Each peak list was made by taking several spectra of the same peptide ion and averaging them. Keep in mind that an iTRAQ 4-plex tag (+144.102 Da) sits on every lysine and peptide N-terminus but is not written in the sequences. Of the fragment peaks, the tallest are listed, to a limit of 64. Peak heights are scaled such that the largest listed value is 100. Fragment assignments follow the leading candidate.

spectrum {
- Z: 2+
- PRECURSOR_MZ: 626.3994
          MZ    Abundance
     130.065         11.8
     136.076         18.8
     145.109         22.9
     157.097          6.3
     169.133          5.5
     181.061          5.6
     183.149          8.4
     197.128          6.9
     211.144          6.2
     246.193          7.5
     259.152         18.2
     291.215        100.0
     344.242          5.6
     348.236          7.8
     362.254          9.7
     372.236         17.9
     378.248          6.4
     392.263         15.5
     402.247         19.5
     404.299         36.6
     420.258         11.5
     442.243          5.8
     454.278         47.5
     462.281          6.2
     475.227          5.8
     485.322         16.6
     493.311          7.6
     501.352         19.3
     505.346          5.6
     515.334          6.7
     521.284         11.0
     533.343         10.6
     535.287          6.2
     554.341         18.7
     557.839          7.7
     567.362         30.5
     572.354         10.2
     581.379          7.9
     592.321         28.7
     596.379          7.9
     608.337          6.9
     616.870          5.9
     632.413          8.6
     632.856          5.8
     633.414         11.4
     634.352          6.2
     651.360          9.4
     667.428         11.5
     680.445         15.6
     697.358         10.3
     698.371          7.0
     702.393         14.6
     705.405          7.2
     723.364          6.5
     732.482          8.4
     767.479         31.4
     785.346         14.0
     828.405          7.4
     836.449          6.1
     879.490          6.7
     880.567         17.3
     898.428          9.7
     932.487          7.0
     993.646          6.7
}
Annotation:
- 291.215: y1 +K
- 454.278: y2 +Y
- 567.362: y3 +L
- 680.445: y4 +L
- 767.479: y5 +S
- 880.567: y6 +L
- 993.646: y7 +I
- 259.152: b1 +N
- 372.236: b2 +I
- 485.322: b3 +L
- 572.354: b4 +S
- 554.341: b4-H2O
- 667.428: b5-H2O
- 344.242: a2
- 136.076: immonium Y
- 145.109: intact tag
Likeliest peptide: NILSLLYK 0.99
Modifications: only the fixed ones | Calculated mass: 1250.7842 Da | Intensity explained: 46% | Bonds covered: 7 of 7

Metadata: The sample was obtained from Plasmodium falciparum. For these spectra the fragmentation method was HCD.